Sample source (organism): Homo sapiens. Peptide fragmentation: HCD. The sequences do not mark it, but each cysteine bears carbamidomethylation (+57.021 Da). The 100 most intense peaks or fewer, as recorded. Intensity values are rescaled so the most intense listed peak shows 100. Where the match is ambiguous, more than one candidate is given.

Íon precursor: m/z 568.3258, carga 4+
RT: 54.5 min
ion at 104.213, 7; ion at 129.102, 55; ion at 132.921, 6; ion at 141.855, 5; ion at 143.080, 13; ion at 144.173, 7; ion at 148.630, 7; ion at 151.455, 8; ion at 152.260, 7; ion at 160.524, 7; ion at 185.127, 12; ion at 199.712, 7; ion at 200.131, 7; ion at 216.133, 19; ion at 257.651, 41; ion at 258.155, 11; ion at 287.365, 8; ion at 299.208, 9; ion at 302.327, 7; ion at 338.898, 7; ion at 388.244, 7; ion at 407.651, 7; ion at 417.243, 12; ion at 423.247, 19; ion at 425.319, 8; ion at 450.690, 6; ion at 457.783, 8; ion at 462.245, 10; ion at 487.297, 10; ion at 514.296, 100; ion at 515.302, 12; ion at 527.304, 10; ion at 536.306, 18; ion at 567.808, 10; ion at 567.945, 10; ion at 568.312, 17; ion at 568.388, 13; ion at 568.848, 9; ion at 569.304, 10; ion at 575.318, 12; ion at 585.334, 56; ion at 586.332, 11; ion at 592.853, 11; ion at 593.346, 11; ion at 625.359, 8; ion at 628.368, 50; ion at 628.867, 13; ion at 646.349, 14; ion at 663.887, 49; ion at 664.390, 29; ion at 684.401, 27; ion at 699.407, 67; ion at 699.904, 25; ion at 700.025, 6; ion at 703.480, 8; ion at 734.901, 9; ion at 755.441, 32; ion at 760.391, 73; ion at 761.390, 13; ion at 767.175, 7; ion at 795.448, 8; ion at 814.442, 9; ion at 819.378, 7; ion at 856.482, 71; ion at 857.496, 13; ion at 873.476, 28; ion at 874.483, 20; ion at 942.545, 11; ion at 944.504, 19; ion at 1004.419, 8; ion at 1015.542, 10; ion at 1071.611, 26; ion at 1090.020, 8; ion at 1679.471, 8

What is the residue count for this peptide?
The peptide is 23 residues long.

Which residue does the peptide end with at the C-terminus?
Arginine, symbol R.

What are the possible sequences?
{"AKDFLAGGIAAAISKTAVAPIER": "98%"}

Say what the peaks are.
int(AA) 143.080, int(LA) 185.127, int(SK) 216.133, y4^2 257.651, y4^2 M+1 258.155, y3 417.243, y4 514.296, y4 M+1 515.302, y10-18^2 527.304, y10^2 536.306, b5 575.318, y5 585.334, y5 M+1 586.332, y11^2 592.853, y12^2 628.368, y12^2 M+1 628.867, b6 646.349, y13^2 663.887, y13^2 M+1 664.390, y6 684.401, y14^2 699.407, y14^2 M+1 699.904, y7 755.441, b8 760.391, b8 M+1 761.390, y8 856.482, b9 873.476, b9 M+1 874.483, b10 944.504, b11 1015.542, y10 1071.611